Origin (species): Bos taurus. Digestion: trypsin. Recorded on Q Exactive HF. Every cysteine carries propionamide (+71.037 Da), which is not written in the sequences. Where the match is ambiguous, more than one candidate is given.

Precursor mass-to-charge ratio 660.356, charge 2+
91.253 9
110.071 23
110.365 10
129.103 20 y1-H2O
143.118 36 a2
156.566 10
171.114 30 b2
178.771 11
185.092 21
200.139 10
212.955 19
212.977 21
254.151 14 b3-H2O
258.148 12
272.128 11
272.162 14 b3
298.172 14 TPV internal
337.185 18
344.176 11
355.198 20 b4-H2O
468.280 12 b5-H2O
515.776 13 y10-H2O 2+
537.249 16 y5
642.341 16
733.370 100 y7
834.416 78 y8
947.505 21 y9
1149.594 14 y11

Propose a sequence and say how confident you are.
GLTTLTPVSESSK (prob. 0.99)

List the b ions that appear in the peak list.
b2 and b3.

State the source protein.
Sodium- and chloride-dependent creatine transporter 1 (SLC6A8, O18875), residues 615 to 627.